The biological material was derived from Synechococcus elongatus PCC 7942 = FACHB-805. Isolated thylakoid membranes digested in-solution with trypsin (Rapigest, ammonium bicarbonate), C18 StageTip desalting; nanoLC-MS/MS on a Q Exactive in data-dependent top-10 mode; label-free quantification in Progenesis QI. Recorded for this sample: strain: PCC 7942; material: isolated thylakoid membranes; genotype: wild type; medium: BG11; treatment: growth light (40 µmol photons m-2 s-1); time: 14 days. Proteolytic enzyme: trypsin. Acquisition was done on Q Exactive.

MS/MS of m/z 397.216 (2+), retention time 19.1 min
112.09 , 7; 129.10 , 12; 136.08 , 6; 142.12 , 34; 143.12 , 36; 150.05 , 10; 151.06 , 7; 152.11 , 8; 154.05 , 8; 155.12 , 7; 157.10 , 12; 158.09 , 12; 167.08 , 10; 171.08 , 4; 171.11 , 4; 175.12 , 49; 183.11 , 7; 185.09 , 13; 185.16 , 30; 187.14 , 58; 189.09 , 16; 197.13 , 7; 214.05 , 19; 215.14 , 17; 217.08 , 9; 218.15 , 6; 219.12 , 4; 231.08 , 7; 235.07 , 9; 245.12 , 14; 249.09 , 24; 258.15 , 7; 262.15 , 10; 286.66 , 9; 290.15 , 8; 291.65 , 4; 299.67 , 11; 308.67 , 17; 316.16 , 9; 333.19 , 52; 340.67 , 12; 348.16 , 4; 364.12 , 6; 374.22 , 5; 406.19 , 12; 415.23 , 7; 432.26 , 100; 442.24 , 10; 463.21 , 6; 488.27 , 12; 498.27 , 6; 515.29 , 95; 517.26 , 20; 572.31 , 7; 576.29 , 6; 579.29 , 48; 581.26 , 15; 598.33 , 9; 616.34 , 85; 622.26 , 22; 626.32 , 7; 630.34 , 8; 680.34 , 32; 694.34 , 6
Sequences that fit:
#1 ITM(ox)VASR - 99%
PTMs: oxidation on M3
Formula: C32H60N10O11S
Intensity explained: 57%
Backbone bonds with an ion: 6 of 6
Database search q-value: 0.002
From protein: YbjN domain-containing protein (Synpcc7942_1412, Q31NC7)
Taxon: Synechococcus elongatus
Observed mass: 792.417 Da
Peptide ends: one end was not made by the enzyme
Interpreted peaks:
- immonium R-NH3, 112.09
- y1-NH3, 158.09
- y1, 175.12
- a2, 187.14
- b2-H2O, 197.13
- b2, 215.14
- y2-NH3, 245.12
- y5-CH4SO^2, 258.15
- y2, 262.15
- y5^2, 290.15
- y6-CH4SO^2, 308.67
- y3-NH3, 316.16
- y3, 333.19
- y6^2, 340.67
- int TM(ox)V, 348.16
- y4-NH3, 415.23
- y4, 432.26
- y5-CH4SO, 515.29
- y5, 579.29
- y6-CH4SO, 616.34
- y6, 680.34